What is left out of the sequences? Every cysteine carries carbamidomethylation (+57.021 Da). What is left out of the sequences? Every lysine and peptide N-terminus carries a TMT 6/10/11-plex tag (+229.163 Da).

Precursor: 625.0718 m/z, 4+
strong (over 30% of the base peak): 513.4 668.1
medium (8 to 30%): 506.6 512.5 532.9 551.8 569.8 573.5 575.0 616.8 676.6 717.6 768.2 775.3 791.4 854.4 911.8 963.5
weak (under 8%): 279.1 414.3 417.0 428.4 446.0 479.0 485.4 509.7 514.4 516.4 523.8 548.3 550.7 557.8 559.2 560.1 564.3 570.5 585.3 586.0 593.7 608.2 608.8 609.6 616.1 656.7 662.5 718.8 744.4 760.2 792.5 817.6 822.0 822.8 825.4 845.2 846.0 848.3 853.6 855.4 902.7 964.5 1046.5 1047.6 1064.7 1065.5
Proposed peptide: ALVYDGDTVSVHRPSFYADR [secure, 99%]
Error: -0.8 ppm
Intensity explained: 63%
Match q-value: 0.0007
Order not fixed by the main ion series: A1-L2, S10-R13, P14-D19
Fragment matches: 414.3 b2; 485.4 a3; 512.5 y13+++; 513.4 b3; 514.4 b3 isotope; 532.9 b8++; 569.8 y15+++; 616.8 b10-H2O++; 668.1 y11++; 676.6 b4; 717.6 y12++; 768.2 y13++; 775.3 b19+++; 791.4 b5; 792.5 b5 isotope; 822.0 b13++; 825.4 y14++; 854.4 y15++; 911.8 y16++; 963.5 b7; 964.5 b7 isotope; 1046.5 b8-H2O; 1047.6 b8-H2O isotope; 1064.7 b8; 1065.5 b8 isotope

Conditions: Species listed for the study: Homo sapiens and Mus musculus. The sample: material: sorted blood reticulocytes; method: TMT multiplexed, SPS-MS3 with FAIMS; fraction: BPRP fraction 06. For digestion, trypsin was used. MS/MS fragmentation: CID. The fragment scans are low resolution (about ±0.5 m/z).